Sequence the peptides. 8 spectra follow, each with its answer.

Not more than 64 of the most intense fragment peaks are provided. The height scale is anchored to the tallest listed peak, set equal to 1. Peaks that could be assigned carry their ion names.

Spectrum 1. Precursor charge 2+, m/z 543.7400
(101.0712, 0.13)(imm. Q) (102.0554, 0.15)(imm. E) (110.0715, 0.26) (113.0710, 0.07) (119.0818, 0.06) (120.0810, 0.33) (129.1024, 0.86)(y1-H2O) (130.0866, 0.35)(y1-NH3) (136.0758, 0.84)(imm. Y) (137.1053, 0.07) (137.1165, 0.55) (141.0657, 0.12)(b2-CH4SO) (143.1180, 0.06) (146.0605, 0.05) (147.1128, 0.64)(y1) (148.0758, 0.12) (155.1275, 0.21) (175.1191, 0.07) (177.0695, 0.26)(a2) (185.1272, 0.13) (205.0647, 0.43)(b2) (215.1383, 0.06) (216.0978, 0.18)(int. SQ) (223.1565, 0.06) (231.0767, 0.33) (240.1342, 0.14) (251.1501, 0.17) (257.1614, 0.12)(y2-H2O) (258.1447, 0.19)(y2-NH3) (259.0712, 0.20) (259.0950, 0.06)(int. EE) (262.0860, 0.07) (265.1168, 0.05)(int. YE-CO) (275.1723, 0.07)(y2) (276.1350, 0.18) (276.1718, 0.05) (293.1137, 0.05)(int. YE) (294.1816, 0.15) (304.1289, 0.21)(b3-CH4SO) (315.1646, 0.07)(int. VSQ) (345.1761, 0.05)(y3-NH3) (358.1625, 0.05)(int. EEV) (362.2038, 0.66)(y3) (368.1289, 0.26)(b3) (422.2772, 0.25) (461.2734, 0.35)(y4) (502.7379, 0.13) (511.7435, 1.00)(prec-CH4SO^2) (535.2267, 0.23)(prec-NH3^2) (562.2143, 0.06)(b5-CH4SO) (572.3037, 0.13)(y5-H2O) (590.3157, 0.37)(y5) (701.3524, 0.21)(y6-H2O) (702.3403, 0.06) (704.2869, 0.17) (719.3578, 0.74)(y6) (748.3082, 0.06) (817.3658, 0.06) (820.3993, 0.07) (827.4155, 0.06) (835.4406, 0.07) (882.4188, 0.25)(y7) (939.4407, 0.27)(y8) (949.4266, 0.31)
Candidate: M[Oxidation]GYEEVSQK
P(correct): 0.90
Next best: none
Molecular formula: C45H71N11O18S
Precursor neutral mass: 1085.465 Da
Order not shown by the fragments: none

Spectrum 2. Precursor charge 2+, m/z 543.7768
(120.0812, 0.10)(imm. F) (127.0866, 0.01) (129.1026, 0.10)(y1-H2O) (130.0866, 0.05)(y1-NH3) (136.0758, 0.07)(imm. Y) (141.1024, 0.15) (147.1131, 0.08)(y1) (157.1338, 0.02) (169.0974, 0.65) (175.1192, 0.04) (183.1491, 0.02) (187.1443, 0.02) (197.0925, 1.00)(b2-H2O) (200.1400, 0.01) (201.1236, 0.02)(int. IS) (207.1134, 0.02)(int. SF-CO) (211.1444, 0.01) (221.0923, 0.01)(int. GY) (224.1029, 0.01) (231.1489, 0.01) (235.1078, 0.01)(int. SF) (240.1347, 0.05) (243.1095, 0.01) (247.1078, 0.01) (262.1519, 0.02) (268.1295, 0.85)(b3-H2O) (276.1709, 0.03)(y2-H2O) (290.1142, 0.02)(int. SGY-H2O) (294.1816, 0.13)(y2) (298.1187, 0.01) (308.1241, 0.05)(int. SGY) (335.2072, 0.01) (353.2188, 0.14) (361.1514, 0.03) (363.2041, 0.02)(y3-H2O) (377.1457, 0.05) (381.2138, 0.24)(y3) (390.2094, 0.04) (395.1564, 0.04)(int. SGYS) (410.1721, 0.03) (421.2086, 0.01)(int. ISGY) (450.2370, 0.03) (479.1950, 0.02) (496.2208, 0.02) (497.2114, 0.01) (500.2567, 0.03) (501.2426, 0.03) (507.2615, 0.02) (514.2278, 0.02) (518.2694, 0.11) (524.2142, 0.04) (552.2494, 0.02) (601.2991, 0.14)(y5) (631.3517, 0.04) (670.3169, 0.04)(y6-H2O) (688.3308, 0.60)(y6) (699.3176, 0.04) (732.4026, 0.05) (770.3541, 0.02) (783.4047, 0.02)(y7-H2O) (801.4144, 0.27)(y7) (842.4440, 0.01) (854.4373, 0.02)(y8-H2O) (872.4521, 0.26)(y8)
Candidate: [Acetyl]-TAAISGYSFK
P(correct): 0.99
Next best: none
Molecular formula: C50H75N11O16
Precursor neutral mass: 1085.539 Da
Order not shown by the fragments: T1-A2, G6-Y7

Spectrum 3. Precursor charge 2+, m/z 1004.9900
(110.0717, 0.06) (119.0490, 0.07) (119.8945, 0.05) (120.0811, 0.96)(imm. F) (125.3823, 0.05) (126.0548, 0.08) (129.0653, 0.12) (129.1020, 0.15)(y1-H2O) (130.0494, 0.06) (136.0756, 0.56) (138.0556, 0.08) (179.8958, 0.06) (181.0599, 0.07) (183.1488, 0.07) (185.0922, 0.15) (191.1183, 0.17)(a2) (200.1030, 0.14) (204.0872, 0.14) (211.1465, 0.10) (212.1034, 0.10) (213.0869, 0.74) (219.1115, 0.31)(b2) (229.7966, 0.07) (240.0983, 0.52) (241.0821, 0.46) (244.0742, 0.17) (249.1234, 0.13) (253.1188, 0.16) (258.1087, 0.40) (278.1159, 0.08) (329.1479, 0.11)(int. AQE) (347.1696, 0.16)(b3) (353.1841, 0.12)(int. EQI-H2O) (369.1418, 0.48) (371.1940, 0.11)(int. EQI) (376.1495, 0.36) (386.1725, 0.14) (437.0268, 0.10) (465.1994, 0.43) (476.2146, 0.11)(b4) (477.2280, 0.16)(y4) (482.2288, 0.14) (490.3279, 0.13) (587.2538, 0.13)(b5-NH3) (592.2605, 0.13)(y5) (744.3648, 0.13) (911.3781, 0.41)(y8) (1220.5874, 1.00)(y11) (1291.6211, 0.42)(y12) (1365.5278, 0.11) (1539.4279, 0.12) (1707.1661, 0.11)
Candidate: FAQEQIAPLVSTMDENSK with an M+1 precursor
P(correct): 0.90
Next best: none
Molecular formula: C86H138N22O31S
Precursor neutral mass: 2007.965 Da (M+1 peak)
Order not shown by the fragments: F1-A2, Q5-I6, P8-V10, S11-M13, E15-K18

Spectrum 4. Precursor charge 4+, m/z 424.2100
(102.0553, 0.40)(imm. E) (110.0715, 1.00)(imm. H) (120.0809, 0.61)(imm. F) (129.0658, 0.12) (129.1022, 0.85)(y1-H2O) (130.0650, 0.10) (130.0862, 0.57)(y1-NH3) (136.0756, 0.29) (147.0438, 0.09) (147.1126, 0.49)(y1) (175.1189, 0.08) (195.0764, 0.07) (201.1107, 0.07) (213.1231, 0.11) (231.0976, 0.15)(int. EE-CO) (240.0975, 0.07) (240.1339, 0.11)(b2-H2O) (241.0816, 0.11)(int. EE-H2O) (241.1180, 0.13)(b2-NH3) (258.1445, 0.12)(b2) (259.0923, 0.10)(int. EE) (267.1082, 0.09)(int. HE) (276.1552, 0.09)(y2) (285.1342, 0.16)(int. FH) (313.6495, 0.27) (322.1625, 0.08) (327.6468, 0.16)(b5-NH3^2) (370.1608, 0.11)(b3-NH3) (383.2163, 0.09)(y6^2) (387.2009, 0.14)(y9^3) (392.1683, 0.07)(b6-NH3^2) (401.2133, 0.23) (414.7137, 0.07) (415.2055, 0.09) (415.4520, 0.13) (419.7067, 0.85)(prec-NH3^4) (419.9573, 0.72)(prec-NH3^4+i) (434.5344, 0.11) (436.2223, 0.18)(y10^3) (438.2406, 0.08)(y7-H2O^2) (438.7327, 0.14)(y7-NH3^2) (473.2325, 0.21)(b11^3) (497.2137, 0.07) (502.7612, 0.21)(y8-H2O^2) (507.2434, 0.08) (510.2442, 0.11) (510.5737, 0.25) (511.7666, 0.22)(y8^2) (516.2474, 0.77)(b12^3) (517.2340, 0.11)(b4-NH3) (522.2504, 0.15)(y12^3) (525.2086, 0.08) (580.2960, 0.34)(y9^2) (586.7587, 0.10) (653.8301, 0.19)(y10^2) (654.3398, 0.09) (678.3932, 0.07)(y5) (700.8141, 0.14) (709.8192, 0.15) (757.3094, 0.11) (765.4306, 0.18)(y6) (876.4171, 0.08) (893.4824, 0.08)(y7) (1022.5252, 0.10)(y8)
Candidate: KEEFHEQSFRVEK with an M+1 precursor
P(correct): 0.90
Next best: none
Molecular formula: C75H113N21O24
Precursor neutral mass: 1692.811 Da (M+1 peak)
Order not shown by the fragments: F9-V11

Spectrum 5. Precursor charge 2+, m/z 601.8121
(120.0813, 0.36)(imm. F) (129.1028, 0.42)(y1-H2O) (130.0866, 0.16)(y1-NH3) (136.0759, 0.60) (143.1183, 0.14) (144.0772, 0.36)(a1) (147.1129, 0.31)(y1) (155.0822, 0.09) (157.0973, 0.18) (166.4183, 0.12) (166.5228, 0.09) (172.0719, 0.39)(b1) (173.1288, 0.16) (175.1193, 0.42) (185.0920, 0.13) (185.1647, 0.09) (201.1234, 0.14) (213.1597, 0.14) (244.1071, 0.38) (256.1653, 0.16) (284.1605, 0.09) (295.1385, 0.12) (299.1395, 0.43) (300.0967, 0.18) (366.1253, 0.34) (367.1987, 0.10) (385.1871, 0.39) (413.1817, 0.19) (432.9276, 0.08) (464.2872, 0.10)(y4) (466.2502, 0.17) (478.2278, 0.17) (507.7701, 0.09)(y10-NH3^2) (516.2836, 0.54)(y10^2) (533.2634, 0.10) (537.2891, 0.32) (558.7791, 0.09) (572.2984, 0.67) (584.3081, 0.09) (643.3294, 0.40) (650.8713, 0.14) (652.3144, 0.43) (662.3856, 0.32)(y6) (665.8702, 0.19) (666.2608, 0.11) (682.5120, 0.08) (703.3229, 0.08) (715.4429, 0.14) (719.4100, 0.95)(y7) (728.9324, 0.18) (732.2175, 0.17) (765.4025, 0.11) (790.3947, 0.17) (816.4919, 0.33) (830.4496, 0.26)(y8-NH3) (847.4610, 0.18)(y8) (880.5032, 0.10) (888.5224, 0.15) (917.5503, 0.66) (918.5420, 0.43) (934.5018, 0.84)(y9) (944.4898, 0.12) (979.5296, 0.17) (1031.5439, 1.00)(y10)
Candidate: [Carbamyl]-QPSQGPTFGIK
P(correct): 0.99
Next best: none
Molecular formula: C53H83N15O17
Precursor neutral mass: 1201.610 Da
Order not shown by the fragments: P6-T7, F8-I10

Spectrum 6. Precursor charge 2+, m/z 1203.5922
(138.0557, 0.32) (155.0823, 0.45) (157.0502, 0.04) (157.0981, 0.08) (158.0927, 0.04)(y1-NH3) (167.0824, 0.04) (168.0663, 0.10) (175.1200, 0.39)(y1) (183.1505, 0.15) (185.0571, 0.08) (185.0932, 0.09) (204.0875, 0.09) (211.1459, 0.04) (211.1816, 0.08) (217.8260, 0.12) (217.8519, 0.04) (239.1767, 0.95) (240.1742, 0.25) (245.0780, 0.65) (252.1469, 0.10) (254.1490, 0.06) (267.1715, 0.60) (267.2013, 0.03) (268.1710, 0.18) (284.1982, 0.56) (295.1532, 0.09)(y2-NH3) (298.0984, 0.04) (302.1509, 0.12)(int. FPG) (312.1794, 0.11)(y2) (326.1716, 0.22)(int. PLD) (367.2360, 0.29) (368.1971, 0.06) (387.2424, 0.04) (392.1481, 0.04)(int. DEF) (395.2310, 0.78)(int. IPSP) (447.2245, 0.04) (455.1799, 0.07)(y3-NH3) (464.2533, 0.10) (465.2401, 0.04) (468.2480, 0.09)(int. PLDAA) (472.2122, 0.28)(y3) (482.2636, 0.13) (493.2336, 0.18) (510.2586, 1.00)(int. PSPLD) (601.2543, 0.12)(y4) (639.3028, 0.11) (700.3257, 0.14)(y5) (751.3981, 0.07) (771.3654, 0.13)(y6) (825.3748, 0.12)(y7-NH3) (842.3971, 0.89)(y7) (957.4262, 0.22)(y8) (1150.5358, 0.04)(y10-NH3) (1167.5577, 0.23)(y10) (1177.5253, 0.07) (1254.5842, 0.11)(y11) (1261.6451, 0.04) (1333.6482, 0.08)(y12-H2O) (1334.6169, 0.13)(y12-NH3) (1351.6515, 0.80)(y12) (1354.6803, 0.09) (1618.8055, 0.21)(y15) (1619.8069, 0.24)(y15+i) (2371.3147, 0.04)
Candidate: [Acetyl]-LLQDEFPGIPSPLDAAVEC[Carbamidomethyl]HR
P(correct): 0.99
Next best: none
Molecular formula: C106H164N28O34S
Precursor neutral mass: 2405.170 Da
Order not shown by the fragments: L1-F6, P7-I9, P12-L13

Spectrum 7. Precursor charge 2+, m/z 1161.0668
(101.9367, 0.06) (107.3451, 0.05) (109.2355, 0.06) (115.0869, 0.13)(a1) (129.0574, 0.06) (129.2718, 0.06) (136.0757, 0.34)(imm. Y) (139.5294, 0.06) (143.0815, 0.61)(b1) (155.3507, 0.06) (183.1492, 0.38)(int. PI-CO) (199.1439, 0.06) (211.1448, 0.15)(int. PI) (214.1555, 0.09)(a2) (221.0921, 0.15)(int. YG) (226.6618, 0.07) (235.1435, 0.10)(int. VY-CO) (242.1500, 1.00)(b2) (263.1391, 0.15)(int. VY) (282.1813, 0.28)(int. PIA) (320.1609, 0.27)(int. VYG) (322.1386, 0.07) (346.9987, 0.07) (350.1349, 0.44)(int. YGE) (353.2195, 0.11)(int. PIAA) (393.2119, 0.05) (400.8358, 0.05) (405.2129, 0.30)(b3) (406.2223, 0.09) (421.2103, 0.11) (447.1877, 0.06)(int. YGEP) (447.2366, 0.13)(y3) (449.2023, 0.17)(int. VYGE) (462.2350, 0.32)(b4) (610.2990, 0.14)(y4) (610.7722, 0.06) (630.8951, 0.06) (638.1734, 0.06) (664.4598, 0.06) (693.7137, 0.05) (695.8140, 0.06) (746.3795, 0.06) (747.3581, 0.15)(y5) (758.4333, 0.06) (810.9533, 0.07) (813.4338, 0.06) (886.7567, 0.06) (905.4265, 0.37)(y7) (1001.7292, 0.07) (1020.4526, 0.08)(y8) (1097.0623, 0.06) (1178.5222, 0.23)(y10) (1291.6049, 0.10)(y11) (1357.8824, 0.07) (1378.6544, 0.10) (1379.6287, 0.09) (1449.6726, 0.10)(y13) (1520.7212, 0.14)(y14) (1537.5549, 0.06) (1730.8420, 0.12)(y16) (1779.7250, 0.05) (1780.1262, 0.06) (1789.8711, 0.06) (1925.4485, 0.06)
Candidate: [Carbamyl]-VVYGEPIAASLGTDGTHYWNK
P(correct): 0.99
Next best: none
Molecular formula: C105H153N27O33
Precursor neutral mass: 2320.119 Da
Order not shown by the fragments: P6-I7, A9-S10, G12-T13, G15-T16, W19-K21

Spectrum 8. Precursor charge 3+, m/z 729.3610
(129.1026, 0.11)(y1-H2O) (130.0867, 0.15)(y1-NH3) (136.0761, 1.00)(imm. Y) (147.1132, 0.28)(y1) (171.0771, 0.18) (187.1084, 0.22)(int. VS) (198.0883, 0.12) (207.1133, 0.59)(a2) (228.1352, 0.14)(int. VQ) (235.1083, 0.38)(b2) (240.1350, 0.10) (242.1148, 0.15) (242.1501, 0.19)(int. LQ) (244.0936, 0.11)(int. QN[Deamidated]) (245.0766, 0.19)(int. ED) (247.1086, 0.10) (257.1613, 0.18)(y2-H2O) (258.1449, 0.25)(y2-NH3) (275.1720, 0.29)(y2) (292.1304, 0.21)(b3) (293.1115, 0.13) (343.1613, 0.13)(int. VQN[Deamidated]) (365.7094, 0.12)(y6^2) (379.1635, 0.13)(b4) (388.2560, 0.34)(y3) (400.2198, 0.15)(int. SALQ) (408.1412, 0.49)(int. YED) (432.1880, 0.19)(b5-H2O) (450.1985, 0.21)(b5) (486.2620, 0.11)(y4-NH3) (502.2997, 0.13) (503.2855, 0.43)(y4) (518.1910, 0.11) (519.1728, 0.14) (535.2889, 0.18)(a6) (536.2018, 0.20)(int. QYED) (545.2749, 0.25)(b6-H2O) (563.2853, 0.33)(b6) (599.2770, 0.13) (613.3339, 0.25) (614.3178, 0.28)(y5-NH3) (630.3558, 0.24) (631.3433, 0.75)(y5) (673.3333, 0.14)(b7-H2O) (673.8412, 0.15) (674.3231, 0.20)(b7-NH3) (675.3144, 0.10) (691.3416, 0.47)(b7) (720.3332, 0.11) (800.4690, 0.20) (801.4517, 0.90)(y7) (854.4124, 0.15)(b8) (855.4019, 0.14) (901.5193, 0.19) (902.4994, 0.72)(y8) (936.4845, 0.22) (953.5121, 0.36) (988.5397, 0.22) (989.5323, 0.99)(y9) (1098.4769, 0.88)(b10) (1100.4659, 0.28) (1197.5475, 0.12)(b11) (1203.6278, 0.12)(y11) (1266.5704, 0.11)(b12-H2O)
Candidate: YAGSALQYEDVSTAVQN[Deamidated]LQK
P(correct): 0.85
Next best: YAGSALQYEDVSTAVQ[Deamidated]NLQK, probability 0.10
The site of the modification is ambiguous.
Molecular formula: C95H148N24O35
Precursor neutral mass: 2185.061 Da
Order not shown by the fragments: Y1-A2

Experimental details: Source organism: Homo sapiens. Digestion protease: trypsin. Which fragmentation method? HCD.